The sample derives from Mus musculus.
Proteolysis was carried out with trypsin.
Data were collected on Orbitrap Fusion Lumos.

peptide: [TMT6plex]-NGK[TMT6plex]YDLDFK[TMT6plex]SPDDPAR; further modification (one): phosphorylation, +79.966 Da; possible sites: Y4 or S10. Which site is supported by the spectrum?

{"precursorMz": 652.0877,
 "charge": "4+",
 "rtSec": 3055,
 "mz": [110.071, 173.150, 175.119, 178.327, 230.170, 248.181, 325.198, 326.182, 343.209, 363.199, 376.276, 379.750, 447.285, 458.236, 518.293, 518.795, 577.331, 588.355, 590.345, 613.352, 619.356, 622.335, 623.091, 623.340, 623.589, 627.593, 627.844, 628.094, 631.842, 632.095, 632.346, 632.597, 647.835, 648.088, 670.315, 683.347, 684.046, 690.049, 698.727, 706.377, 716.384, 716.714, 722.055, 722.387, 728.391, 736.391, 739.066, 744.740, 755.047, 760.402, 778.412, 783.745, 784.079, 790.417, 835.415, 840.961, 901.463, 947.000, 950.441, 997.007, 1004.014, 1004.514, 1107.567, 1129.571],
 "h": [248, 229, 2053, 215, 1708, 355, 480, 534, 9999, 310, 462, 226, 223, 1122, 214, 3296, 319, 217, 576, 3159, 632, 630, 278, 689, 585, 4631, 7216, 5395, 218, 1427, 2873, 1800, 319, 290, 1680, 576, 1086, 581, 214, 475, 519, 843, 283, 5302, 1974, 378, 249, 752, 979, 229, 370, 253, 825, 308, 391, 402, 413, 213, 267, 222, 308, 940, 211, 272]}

There is a fit between b5 2+ at 518.795 and b9 3+ at 590.345 and S10, and none between b5 2+ at 518.795 and b9 3+ at 590.345 and Y4. S10 is the modified position, so the peptide reads [TMT6plex]-NGK[TMT6plex]YDLDFK[TMT6plex]S[Phospho]PDDPAR.

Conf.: very high, 99%
Fragment annotation:
175.119 y1
230.170 intact tag
325.198 y3-H2O
326.182 y3-NH3
343.209 y3
379.750 b3 2+
458.236 y4
518.795 b5 2+
590.345 b9 3+
622.335 y9-H3PO4 2+
627.593 p-H3PO4 4+
627.844 p-H3PO4 4+ 13C
628.094 p-H3PO4 4+ 13C2
647.835 p-NH3 4+
648.088 p-NH3 4+ 13C
670.315 y6
736.391 y11-H3PO4 2+
755.047 b13 3+